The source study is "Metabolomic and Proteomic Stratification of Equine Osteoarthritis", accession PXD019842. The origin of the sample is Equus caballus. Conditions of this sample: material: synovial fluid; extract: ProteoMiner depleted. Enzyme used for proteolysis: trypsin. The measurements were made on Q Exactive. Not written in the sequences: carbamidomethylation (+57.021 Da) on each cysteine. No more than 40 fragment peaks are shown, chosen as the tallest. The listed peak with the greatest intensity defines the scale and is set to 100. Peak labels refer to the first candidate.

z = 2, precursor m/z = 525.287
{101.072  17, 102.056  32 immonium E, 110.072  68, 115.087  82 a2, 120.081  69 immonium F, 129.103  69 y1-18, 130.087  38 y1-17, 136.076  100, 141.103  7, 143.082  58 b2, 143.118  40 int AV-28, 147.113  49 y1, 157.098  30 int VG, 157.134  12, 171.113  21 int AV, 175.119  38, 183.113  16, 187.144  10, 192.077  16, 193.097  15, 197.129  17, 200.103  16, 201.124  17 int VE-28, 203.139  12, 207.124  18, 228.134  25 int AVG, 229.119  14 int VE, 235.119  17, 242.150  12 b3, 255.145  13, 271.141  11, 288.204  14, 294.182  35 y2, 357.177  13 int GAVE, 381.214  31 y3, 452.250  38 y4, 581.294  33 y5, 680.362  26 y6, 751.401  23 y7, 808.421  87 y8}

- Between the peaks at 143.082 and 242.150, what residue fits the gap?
  Delta = 99.068; match: valine (V) (residue mass 99.068).

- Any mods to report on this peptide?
  No, none.

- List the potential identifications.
  1) AAVGAVEASFK (confidence 0.99)

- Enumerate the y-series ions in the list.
  y1, y2, y3, y4, y5, y6, y7 and y8.

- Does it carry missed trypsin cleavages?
  No missed cleavages.

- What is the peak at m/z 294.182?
  m/z 294.182 is y2: the last 2 residues (FK), charge 1+.

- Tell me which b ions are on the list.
  b2 and b3.